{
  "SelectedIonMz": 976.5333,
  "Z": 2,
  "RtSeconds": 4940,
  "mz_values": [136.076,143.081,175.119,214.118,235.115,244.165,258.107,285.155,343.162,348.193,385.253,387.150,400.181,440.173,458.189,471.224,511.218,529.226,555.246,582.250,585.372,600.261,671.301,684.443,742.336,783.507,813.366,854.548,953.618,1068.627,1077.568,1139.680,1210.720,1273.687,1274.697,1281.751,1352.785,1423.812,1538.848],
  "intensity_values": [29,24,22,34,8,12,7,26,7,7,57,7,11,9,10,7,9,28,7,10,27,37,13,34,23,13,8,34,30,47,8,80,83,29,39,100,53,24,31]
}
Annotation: 175.119 [y1] | 385.253 [y3] | 585.372 [y5] | 684.443 [y6] | 783.507 [y7] | 854.548 [y8] | 953.618 [y9] | 1068.627 [y10] | 1139.680 [y11] | 1210.720 [y12] | 1281.751 [y13] | 1352.785 [y14] | 1423.812 [y15] | 1538.848 [y16] | 143.081 [b2] | 214.118 [b3] | 285.155 [b4] | 529.226 [b6] | 600.261 [b7] | 671.301 [b8] | 742.336 [b9] | 813.366 [b10] | 511.218 [b6-H2O] | 582.250 [b7-H2O] | 258.107 [internal-DAA] | 343.162 [internal-AAAE] | 387.150 [internal-AAED]
Putative IDs:
1. AAAAEDAAAAADVAVVTVPLR: fairly confident, 90%
Chemical formula: C84H142N24O29; Monoisotopic mass: 1951.0375 Da; Precursor error: +7.5 ppm; Backbone bonds with an ion: 17 of 20; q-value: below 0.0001; Residues the ladder does not order: T17-V18, P19-L20

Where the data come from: Species of origin: Microbacterium sp. Sample details: strain: HG3. Proteolysis: trypsin. Which instrument? Q Exactive HF.